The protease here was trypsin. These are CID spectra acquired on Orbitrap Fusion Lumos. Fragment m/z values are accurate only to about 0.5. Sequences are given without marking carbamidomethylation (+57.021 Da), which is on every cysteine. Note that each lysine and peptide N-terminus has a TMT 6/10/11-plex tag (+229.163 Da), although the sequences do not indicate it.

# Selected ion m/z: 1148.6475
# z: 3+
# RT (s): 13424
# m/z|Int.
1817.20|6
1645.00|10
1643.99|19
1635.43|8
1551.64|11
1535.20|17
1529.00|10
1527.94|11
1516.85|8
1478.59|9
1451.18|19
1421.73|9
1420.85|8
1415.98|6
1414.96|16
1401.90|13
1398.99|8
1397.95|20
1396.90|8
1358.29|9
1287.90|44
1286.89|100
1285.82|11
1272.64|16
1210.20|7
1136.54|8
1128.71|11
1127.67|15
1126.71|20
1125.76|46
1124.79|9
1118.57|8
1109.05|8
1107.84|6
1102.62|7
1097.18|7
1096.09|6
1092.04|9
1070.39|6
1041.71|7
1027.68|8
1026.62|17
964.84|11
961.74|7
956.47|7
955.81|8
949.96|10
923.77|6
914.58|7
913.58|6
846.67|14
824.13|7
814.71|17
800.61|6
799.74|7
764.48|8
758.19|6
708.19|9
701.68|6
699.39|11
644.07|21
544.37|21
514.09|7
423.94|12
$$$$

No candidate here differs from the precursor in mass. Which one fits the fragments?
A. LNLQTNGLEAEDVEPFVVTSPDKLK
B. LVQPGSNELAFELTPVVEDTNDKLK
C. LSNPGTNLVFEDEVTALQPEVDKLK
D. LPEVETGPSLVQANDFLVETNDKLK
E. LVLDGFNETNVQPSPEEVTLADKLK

Option C.

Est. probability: 99%
Peak assignments: [(423.94, "y3^2+"), (544.37, "b3"), (644.07, "y7^2+"), (708.19, "y8^2+"), (764.48, "y9^2+"), (814.71, "b13-H2O^2+"), (846.67, "y3"), (913.58, "b7"), (914.58, "b15-H2O^2+"), (923.77, "b15^2+"), (949.96, "b16-H2O^2+"), (955.81, "y13-H2O^2+"), (961.74, "y4"), (964.84, "y13^2+"), (1026.62, "b8"), (1027.68, "b8 M+1"), (1125.76, "b9"), (1126.71, "b9 M+1"), (1272.64, "b10"), (1286.89, "y7"), (1287.90, "y7 M+1"), (1396.90, "y8-H2O"), (1397.95, "y8-NH3"), (1398.99, "y8-NH3 M+1"), (1401.90, "b11"), (1414.96, "y8"), (1415.98, "y8 M+1"), (1451.18, "y22^2+"), (1478.59, "b23^2+"), (1516.85, "b12"), (1527.94, "y9"), (1529.00, "y9 M+1"), (1535.20, "b24^2+"), (1551.64, "y24^2+")]